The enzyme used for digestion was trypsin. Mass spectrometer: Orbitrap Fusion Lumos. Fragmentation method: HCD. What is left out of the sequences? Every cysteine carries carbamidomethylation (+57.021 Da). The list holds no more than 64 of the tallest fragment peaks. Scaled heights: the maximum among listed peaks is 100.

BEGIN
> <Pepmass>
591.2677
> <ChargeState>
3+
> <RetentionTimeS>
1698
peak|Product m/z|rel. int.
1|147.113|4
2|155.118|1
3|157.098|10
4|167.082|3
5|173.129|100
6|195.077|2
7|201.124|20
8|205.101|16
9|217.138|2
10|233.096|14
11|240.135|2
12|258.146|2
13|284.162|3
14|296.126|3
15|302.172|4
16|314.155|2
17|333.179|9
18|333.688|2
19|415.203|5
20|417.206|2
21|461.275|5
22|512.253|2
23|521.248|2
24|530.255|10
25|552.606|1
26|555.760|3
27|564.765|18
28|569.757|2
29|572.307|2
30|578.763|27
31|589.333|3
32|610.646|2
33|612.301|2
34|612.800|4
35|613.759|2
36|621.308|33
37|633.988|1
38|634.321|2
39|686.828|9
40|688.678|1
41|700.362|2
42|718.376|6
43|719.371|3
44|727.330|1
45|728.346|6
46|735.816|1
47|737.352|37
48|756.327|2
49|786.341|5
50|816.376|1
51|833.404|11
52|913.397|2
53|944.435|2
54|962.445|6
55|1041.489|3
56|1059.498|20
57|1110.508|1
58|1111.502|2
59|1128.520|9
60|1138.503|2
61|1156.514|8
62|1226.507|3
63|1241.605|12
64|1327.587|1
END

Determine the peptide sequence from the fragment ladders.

With m/z 591.2677 and charge 3+, the precursor has a neutral mass of 1770.781 Da.

The y ions, taken from the C-terminus, build up from water plus a proton (19.018):
y1 147.113: +128.095 = K
y ion 333.179: +186.066 = a gap that fits W, or A + D, or E + G (order open)
y ion 461.275: +128.096 = K
y ion 589.333: +128.058 = Q
y ion 718.376: +129.043 = E
y ion 833.404: +115.028 = D
y ion 962.445: +129.041 = E
y ion 1059.498: +97.053 = P
y ion 1226.507: +167.009 = S(+79.97)
Last y -> MH+ (whole peptide): 545.28 = a stretch that the mass alone does not identify

The b series goes from the N-terminus, and its starting value is a proton (1.007):
b2 201.124: +200.117 = a gap that fits L/I + S, or T + V (order open)
b3 302.172: +101.048 = T

Across the two ladders, b 302.172 to the complement of y 1226.507: 244.12 = a gap that fits F + P, or L/I + M (order open)

Partial sequence: <200.117>T<244.12>S[Phospho]PEDEQK<186.066>K.

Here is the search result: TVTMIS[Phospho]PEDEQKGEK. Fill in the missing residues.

200.117 = TV (calculated 200.116)
244.12 = MI (calculated 244.125)
186.066 = GE (calculated 186.064)
Total: 1770.775 Da calculated, 1770.781 Da from the precursor.

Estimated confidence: 99%
Fragment ions: a2+ 173.129; y13-H3PO4++ 737.352; y11-H3PO4++ 621.308; b2+ 201.124; y9+ 1059.498; y10-H3PO4++ 564.765; TM-CO internal 205.101; TM internal 233.096; y11-H3PO4+ 1241.605; y7+ 833.404; y9++ 530.255; y12-H3PO4++ 686.828; y10-H3PO4+ 1128.520; y3+ 333.179; y6+ 718.376; y8+ 962.445; y13++ 786.341; b4-H2O+ 415.203; y4+ 461.275; b3+ 302.172; y1+ 147.113; y5+ 589.333; b3-H2O+ 284.162; y10+ 1226.507; y9-H2O+ 1041.489; y8-H2O+ 944.435; y10++ 613.759; y9-H2O++ 521.248; y5-NH3+ 572.307; y6-H2O+ 700.362; y2-H2O+ 258.146; y7++ 417.206; y7-NH3+ 816.376; y12++ 735.816; PEDEQK internal 727.330